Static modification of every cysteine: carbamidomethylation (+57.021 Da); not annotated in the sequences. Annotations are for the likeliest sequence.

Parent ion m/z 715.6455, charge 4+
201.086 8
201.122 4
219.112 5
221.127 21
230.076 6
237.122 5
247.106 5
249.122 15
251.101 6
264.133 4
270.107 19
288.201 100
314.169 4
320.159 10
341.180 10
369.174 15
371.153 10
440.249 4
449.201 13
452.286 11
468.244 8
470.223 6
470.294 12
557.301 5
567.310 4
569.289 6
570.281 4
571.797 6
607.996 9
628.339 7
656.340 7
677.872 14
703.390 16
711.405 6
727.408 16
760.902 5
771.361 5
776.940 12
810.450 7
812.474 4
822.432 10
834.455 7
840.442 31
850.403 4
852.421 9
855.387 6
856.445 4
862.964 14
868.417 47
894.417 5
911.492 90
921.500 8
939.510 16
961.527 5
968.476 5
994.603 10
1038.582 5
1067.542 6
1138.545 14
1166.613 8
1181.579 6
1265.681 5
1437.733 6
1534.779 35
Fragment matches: 288.201: y2 +IR, 557.301: y5 +PGD, 812.474: y7 +RV, 571.797: y11^2+, 628.339: y12^2+ +L, 677.872: y13^2+ +V, 727.408: y14^2+ +V, 776.940: y15^2+ +V, 834.455: y16^2+ +D, 862.964: y17^2+ +G, 911.492: y18^2+ +P, 607.996: y18^3+, 470.294: b4, 840.442: b8, 939.510: b9 +V, 1038.582: b10 +V, 452.286: b4-H2O, 822.432: b8-H2O, 921.500: b9-H2O, 201.122: a2, 270.107: int. PGD, 314.169: int. DVV, 369.174: int. VPGD, 371.153: int. PASD, 468.244: int. PGDVV, 470.223: int. PASDV, 567.310: int. PGDVVV, 569.289: int. PASDVV
Sequence: EVKIPASDVVPGDVVVLGTGDRVPGDIR
Confidence: 0.99
Intensity explained: 57%
Bonds covered: 14 of 27
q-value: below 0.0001
Protein match: Cation-transporting P-type ATPase N-terminal domain-containing protein (PHATRDRAFT_23629, B7GCD8)
Residues: 156-183
Taxon: Phaeodactylum tricornutum

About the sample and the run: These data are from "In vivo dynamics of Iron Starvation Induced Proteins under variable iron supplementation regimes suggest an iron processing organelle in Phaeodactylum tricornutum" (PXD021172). The origin of the sample is Phaeodactylum tricornutum. Proteins were proteolysed with trypsin. The instrument was Q Exactive Plus.